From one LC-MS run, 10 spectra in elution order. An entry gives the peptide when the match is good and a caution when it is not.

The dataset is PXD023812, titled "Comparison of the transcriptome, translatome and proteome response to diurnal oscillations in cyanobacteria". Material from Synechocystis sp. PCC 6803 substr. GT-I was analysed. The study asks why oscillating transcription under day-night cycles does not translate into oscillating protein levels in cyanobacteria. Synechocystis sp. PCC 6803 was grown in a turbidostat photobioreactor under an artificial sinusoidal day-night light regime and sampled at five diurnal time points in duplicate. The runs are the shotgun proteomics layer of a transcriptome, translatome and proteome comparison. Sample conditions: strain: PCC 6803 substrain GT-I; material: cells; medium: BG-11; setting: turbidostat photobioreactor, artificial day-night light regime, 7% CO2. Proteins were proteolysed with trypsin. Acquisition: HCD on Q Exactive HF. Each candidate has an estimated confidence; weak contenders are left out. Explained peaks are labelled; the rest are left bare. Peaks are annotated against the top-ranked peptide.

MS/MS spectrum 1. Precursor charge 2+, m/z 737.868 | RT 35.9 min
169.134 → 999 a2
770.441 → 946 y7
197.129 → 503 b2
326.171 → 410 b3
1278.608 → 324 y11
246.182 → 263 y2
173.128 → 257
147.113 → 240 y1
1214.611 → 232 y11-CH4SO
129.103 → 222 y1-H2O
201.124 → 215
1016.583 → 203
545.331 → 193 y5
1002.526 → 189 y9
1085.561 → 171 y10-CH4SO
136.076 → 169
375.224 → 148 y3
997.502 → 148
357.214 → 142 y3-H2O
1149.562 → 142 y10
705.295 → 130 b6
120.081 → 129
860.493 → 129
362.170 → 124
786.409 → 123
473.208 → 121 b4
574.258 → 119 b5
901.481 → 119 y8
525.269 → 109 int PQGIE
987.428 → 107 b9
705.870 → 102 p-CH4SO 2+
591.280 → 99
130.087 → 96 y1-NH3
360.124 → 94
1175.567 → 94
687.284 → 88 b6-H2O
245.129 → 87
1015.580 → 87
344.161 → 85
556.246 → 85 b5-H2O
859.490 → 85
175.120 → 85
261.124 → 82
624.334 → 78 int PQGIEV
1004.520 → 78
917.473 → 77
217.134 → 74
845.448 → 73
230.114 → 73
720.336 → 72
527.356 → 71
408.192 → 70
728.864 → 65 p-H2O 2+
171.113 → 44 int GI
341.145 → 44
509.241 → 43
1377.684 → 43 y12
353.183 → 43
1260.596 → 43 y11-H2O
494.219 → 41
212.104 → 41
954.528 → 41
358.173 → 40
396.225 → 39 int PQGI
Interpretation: PVEM[+15.9949]TMPQGIEVK, very high
Explained intensity: 67%
Protein match: Large ribosomal subunit protein uL6 (rplF, P73306)
Species: Synechocystis sp.

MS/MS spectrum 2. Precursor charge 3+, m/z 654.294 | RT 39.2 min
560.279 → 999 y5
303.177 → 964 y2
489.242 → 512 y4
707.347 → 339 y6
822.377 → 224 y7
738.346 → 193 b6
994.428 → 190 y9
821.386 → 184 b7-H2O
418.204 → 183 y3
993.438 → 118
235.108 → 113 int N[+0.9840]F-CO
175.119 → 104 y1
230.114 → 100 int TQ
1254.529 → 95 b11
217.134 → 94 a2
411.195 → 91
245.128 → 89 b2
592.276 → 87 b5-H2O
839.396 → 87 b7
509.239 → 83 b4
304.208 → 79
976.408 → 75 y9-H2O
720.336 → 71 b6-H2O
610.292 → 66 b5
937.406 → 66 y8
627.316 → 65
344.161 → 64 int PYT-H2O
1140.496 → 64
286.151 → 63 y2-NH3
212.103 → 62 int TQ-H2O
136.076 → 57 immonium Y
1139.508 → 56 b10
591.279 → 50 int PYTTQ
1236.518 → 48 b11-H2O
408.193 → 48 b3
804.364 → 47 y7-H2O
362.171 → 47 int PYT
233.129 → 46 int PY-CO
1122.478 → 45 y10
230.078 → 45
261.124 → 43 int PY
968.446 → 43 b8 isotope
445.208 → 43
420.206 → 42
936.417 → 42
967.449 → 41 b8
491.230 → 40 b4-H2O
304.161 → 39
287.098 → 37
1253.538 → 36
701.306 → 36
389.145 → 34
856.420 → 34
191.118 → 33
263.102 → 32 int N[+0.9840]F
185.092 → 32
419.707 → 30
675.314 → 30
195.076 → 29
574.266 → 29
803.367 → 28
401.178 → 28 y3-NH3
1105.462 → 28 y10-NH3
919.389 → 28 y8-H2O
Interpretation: FPYTTQTQGN[+0.9840]N[+0.9840]FAADQR, high
Explained intensity: 85%
Protein match: C-phycocyanin alpha subunit (cpcA, Q54715)
Species: Synechocystis sp.

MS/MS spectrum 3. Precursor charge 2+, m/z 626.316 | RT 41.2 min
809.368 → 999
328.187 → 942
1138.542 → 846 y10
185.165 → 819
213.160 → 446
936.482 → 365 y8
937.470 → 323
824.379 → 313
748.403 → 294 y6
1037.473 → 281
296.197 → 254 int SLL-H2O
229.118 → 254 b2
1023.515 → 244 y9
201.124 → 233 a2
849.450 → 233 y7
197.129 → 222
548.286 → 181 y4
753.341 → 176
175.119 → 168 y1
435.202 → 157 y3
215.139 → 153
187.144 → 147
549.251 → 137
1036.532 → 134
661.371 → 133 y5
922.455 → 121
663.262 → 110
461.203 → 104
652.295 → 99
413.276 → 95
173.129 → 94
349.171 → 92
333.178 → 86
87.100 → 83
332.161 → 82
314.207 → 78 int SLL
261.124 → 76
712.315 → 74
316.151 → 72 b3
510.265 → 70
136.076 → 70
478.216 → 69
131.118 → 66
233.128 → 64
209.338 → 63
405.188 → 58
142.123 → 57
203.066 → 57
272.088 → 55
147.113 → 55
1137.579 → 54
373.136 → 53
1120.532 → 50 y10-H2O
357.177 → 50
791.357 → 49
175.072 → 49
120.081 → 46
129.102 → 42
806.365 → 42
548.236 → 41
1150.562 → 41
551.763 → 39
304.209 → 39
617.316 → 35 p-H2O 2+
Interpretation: IN[+0.9840]SSTSLLMER, very high
Explained intensity: 33%
Protein match: Phosphate acyltransferase (plsX, P73950)
Species: Synechocystis sp.

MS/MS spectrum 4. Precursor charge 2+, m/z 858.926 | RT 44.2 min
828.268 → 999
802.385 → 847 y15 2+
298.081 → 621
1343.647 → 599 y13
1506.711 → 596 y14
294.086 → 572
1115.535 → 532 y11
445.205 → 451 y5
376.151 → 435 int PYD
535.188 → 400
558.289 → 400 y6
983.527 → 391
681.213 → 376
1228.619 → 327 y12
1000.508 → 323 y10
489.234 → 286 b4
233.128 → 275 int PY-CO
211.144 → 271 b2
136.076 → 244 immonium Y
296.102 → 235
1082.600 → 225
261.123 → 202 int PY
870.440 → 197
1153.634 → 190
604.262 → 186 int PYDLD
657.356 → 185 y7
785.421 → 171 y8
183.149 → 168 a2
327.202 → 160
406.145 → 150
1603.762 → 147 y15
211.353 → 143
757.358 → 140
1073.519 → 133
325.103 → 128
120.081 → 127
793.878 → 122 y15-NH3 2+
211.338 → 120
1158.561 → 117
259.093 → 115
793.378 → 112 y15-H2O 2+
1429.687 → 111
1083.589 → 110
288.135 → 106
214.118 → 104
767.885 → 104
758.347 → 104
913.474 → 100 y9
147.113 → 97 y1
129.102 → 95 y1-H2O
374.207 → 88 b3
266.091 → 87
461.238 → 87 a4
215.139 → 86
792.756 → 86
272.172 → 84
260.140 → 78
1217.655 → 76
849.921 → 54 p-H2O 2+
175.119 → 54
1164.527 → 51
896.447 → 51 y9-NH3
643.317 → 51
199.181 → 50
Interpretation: IPYDLDSQQVLGD[-18.0106]GSK, moderate; alternatively IPYDLDSQQVLGDGS[-18.0106]K, very low
Protein match: Cytochrome f (petA, P26287)
Species: Synechocystis sp.

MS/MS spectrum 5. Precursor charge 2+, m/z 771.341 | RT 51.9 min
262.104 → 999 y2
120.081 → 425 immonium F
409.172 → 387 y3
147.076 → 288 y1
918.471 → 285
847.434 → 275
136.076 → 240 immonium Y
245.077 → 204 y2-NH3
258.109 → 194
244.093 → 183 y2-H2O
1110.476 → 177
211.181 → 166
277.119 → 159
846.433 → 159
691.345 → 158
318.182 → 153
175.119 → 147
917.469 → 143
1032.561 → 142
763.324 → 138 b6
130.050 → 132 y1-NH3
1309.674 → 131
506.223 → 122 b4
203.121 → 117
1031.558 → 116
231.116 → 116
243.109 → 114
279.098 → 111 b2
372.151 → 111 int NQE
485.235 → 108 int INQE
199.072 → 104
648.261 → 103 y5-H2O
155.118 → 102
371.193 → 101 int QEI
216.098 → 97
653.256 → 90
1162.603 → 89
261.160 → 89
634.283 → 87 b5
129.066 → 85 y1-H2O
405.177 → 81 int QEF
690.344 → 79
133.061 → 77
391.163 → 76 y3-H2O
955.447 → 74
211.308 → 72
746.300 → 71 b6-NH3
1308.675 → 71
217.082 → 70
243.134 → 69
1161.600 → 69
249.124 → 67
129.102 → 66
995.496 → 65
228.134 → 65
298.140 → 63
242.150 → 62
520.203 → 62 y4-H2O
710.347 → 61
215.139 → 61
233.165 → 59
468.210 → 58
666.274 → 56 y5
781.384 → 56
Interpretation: YDINQEIQEFN[+0.9840]Q, very high
Explained intensity: 48%
Protein match: Cytochrome b559 subunit alpha (psbE, P09190)
Species: Synechocystis sp.

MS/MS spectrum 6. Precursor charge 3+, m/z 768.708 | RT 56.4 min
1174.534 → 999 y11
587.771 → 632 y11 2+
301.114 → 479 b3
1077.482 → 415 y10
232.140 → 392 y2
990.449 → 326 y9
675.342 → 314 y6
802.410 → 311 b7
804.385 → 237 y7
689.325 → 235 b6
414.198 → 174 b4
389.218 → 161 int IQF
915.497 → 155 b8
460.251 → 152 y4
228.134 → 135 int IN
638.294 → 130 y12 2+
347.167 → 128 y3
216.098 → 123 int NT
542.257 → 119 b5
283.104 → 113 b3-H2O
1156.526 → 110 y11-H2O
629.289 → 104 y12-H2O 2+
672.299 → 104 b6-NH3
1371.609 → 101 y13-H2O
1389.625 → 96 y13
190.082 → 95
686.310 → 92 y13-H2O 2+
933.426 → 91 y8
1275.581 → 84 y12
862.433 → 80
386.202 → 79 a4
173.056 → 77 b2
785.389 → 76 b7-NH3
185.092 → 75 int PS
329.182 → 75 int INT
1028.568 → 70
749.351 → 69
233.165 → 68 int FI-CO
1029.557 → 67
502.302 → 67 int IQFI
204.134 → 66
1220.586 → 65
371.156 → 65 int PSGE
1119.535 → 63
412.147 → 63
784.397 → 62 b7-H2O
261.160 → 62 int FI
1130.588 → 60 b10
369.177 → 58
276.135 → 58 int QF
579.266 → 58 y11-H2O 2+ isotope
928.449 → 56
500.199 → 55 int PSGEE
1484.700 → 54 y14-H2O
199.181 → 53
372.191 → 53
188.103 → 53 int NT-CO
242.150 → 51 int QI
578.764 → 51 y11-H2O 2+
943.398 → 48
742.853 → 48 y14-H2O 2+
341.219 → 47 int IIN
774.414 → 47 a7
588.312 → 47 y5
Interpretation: N[+0.9840]GQIQFIINTPSGEESQLDGR, high
Explained intensity: 90%
Protein match: Carbamoyl phosphate synthase large chain (carB, Q55756)
Species: Synechocystis sp.

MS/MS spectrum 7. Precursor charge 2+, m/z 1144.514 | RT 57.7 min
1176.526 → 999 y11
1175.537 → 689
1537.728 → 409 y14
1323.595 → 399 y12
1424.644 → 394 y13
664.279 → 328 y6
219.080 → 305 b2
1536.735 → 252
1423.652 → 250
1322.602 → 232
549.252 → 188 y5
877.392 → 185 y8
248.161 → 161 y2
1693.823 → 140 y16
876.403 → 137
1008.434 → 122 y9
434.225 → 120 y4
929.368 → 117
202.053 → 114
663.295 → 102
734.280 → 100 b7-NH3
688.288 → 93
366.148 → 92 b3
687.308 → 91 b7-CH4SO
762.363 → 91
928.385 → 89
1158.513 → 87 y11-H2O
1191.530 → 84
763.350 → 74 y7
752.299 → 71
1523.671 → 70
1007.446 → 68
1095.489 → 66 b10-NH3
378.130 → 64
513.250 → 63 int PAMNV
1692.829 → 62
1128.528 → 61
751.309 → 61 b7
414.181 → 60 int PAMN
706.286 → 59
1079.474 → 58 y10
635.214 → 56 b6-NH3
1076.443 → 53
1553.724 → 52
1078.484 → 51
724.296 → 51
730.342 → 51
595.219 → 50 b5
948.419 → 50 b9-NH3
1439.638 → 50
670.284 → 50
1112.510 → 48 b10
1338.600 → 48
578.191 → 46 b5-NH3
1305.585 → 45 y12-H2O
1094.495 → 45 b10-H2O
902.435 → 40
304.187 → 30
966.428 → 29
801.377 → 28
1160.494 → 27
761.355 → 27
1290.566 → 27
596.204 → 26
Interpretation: AM[+15.9949]FNDGVLTFPAMNVN[+0.9840]DADTK, moderate; alternatively AM[+15.9949]FNDGVLTFPAMN[+0.9840]VNDADTK, very low
Protein match: Adenosylhomocysteinase (ahcY, P74008)
Species: Synechocystis sp.

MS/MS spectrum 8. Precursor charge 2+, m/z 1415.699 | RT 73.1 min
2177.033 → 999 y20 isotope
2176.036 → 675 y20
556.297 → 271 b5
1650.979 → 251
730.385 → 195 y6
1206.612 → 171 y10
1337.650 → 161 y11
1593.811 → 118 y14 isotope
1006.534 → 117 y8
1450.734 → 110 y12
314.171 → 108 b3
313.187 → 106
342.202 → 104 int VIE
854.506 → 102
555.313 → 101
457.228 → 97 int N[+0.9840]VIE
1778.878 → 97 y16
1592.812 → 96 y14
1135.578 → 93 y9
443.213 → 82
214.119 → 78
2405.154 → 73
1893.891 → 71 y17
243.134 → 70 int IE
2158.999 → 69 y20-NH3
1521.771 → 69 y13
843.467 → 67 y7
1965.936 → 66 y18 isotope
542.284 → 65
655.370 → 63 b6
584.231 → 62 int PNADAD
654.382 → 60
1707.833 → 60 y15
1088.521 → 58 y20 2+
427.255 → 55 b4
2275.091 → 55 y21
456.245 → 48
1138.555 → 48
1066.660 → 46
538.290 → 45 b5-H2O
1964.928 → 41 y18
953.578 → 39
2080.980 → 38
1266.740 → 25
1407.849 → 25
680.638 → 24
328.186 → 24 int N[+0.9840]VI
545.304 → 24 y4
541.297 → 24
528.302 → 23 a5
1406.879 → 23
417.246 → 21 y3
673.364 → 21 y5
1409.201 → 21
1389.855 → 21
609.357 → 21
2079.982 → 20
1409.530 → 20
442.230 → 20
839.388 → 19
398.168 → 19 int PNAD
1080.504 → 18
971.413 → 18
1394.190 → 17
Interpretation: VN[+0.9840]VIEVPNADADAALMAEYIGQQLER, low

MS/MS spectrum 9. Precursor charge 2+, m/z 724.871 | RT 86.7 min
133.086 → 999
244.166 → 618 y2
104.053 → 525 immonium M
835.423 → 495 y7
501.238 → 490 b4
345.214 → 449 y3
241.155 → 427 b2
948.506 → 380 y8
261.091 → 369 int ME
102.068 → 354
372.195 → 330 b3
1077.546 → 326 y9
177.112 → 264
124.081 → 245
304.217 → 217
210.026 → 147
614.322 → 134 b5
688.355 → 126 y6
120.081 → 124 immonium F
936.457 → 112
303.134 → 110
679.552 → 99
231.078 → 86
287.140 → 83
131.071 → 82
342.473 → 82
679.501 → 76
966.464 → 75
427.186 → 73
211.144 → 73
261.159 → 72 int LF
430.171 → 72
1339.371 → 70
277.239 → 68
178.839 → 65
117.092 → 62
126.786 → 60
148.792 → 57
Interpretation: [+27.9949]-IVMELFDEVTPK, high
Explained intensity: 57%
Protein match: Peptidyl-prolyl cis-trans isomerase slr1251 (slr1251, P73789)
Species: Synechocystis sp.

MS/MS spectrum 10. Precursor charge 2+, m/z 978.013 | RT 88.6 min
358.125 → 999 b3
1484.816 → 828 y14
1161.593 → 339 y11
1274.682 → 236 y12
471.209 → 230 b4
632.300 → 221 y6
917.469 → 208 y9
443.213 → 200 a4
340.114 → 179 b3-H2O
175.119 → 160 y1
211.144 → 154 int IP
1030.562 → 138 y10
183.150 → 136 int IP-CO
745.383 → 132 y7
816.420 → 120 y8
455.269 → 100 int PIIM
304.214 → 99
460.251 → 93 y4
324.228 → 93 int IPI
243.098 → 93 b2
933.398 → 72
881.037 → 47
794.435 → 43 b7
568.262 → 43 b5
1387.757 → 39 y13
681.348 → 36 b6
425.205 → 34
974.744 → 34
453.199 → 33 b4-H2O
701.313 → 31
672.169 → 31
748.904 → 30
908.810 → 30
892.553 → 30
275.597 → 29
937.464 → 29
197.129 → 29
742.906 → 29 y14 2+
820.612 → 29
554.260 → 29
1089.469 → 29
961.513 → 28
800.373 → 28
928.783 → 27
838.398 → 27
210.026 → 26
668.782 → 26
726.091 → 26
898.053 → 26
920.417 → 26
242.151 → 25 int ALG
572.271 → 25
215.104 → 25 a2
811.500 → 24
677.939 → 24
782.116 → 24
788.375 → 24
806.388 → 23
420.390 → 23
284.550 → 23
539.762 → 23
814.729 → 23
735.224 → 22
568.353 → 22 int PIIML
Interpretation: [+26.0157]-ESDIPIIMLTALGDVADR, high
Explained intensity: 82%
Protein match: Probable transcriptional regulator ycf27 (slr0947, P74314)
Species: Synechocystis sp.